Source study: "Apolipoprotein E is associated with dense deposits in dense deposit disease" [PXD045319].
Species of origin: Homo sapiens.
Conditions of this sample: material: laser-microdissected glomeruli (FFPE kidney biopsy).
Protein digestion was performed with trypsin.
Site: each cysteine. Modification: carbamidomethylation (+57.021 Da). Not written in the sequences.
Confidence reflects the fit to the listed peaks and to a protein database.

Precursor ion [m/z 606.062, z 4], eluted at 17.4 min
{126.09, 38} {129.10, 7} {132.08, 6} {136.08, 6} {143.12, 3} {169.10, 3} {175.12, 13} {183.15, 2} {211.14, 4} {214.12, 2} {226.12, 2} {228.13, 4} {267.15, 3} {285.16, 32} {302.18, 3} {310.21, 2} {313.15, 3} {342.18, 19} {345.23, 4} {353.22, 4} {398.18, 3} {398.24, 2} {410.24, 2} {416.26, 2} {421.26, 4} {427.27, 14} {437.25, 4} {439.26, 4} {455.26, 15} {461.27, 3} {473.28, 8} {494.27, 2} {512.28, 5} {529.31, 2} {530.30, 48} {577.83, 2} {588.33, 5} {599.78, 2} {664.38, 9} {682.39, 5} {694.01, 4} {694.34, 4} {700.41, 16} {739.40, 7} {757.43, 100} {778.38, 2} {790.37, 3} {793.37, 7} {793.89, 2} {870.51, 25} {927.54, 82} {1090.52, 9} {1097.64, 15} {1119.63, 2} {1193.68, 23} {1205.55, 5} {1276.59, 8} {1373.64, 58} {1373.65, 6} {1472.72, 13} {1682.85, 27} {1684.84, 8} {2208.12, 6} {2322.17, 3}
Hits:
* VNKPYHPLVPADSGRPTGGSTDR [99%]
Molecular formula: C104H165N33O34
Monoisotopic mass: 2420.2197 Da
Protein: Partitioning defective 3 homolog B (PARD3B, Q8TEW8)
Protein positions: 1003-1025
Species: Homo sapiens
Explained peaks:
{126.09, 38}[?] {129.10, 7}[?] {132.08, 6}[?] {136.08, 6}[immonium Y] {143.12, 3}[?] {169.10, 3}[?] {175.12, 13}[y1] {183.15, 2}[?] {211.14, 4}[?] {214.12, 2}[b2] {226.12, 2}[?] {228.13, 4}[?] {267.15, 3}[?] {285.16, 32}[?] {302.18, 3}[?] {310.21, 2}[int(PLV)] {313.15, 3}[int(PTGG)] {342.18, 19}[?] {345.23, 4}[?] {353.22, 4}[?] {398.18, 3}[int(PYH)] {398.24, 2}[?] {410.24, 2}[?] {416.26, 2}[?] {421.26, 4}[b4-H2O] {427.27, 14}[?] {437.25, 4}[?] {439.26, 4}[b4] {455.26, 15}[?] {461.27, 3}[?] {473.28, 8}[?] {494.27, 2}[?] {512.28, 5}[?] {529.31, 2}[?] {530.30, 48}[?] {577.83, 2}[?] {588.33, 5}[?] {599.78, 2}[?] {664.38, 9}[?] {682.39, 5}[?] {694.01, 4}[y20+++] {694.34, 4}[?] {700.41, 16}[?] {739.40, 7}[b6] {757.43, 100}[?] {778.38, 2}[?] {790.37, 3}[y8] {793.37, 7}[?] {793.89, 2}[?] {870.51, 25}[?] {927.54, 82}[?] {1090.52, 9}[y11] {1097.64, 15}[?] {1119.63, 2}[?] {1193.68, 23}[?] {1205.55, 5}[y12] {1276.59, 8}[y13] {1373.64, 58}[y14] {1373.65, 6}[?] {1472.72, 13}[y15] {1682.85, 27}[y17] {1684.84, 8}[?] {2208.12, 6}[y21] {2322.17, 3}[y22]